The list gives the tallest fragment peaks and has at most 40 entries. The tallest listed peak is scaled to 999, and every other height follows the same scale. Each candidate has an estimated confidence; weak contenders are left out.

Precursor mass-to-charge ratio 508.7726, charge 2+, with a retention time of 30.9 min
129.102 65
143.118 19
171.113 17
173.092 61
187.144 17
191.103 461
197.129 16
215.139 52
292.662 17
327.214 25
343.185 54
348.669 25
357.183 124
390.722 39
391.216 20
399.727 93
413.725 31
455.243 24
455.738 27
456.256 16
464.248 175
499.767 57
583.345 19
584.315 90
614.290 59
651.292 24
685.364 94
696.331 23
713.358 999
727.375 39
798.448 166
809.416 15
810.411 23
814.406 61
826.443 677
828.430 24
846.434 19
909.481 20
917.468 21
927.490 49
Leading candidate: VAREQEITA (99%)
Mods: none; Calculated mass: 1015.5298 Da; Precursor error: +0.8 ppm; Explained intensity: 87%; Cleavages seen: 8 of 8; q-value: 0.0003; Protein match: Ribosome-binding protein 1 (RRBP1, Q9P2E9)
Fragment matches:
191.103  y2+ +TA
846.434  y7+
917.468  y8+ +A
171.113  b2+ +VA
327.214  b3+ +R
456.256  b4+ +E
584.315  b5+ +Q
292.662  b5++
713.358  b6+ +E
357.183  b6++
826.443  b7+ +I
413.725  b7++
927.490  b8+ +T
464.248  b8++
173.092  y2-H2O+
696.331  b6-NH3+
348.669  b6-NH3++
809.416  b7-NH3+
909.481  b8-H2O+
455.243  b8-H2O++
455.738  b8-NH3++
143.118  a2+
685.364  a6+
798.448  a7+
499.767  p-H2O++
187.144  internal-IT-CO
197.129  internal-IT-H2O
215.139  internal-IT

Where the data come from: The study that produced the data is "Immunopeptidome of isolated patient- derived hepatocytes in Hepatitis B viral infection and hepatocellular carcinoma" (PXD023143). Derived from Homo sapiens. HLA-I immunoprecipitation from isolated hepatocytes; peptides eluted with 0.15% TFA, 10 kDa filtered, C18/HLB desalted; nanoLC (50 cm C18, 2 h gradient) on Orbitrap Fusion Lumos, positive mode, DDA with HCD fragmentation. Sample details: extract: HLA-I bound peptides (immunoprecipitation). The peptides were measured without protease digestion. Data were collected with HCD fragmentation on Orbitrap Fusion Lumos.